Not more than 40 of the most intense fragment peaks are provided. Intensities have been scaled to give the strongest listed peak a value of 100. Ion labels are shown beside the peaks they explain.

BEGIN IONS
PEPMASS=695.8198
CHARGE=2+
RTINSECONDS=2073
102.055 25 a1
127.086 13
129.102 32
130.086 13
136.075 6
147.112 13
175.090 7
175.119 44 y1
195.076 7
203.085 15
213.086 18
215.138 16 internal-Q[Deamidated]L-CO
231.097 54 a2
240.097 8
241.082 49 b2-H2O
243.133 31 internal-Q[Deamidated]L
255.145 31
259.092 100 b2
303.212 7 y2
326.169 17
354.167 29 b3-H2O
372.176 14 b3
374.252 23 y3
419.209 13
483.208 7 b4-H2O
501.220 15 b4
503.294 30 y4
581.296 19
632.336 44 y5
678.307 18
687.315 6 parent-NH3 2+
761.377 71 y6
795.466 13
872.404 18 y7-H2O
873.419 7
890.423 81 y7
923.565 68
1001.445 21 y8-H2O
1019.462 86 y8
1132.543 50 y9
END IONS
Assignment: EQ[Deamidated]LEEEEEAKR
Confidence in the match: good
Next best: none in contention
Molecular formula: C56H91N15O26
Calculated mass: 1389.6260 Da
Precursor error: -0.7 ppm
Share of listed intensity explained: 72%
Organism: Mus musculus
Measured neutral mass: 1389.625 Da
Order taken from the database: E1-Q2

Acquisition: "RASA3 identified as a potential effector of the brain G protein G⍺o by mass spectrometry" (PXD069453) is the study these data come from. The sample under study is from Mus musculus. Sample conditions: material: whole brain lysate immunoprecipitate; treatment: anti-Gαo IP, GTPγS; dose: 100 µM nucleotide; extract: gel plug in-gel tryptic digest. The protease used was trypsin. Source instrument: Q Exactive Plus.